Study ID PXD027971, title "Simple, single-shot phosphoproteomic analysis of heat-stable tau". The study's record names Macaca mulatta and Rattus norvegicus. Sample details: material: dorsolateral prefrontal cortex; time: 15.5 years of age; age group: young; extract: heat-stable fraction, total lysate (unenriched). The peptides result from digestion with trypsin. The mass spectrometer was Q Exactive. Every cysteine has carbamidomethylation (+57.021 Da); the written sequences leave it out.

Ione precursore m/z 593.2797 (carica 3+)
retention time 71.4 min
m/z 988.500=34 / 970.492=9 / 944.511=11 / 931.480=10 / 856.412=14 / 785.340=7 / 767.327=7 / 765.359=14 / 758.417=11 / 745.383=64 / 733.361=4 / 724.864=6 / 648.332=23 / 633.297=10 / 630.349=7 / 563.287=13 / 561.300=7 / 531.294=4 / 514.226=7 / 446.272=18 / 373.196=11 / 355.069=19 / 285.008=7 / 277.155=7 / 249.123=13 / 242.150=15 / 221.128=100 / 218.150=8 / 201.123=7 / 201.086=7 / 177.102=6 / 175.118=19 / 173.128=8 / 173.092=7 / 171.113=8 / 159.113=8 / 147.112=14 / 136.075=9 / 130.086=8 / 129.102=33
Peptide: TFSDTTHGSVPSDTLGR [0.90]
Formula: C74H116N22O29
Intensity explained: 58%
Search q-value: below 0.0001
Order not fixed by the main ion series: T1-F2, S3-T6, S9-V10, T14-G16
Assignments:
221.128 a2
745.383 y7
988.500 y10
648.332 y6
175.118 y1
446.272 y4
765.359 y15^2
249.123 b2
563.287 y11^2
373.196 y7^2
931.480 y9
970.492 y10-H2O
171.113 internal LG
561.300 y5